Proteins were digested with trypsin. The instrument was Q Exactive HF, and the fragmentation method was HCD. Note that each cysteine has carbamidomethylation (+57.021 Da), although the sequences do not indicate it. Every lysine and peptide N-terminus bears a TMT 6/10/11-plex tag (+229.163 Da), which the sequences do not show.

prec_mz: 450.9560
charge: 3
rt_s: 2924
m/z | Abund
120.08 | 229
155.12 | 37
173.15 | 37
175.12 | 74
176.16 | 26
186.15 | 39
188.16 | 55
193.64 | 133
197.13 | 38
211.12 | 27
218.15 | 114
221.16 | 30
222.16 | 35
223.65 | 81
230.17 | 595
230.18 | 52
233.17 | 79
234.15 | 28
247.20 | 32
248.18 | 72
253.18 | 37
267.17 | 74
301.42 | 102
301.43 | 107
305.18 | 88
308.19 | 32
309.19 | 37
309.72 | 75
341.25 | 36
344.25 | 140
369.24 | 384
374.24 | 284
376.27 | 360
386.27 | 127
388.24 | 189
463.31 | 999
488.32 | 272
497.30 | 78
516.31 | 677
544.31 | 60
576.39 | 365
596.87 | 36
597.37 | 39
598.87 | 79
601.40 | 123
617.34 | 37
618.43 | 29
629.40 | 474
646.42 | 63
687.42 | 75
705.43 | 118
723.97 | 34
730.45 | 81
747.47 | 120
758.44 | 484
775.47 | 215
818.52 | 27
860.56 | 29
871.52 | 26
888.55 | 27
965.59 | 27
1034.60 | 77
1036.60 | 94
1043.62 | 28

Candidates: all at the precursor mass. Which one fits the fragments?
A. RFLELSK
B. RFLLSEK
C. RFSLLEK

Option A.

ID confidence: 99%
Explained peaks: y2 463.31 | b2-NH3 516.31 | cleaved tag 230.17 | b4-NH3 758.44 | b3-NH3 629.40 | y3 576.39 | y1 376.27 | imm(F) 120.08 | b4 775.47 | b4++ 388.24 | b1++ 193.64 | b1 386.27 | a4 747.47 | y4 705.43 | y4-H2O 687.42 | b2++ 267.17 | b3 646.42 | a3 618.43 | a5 860.56 | b5 888.55 | y6 965.59 | y5 818.52 | b5-NH3 871.52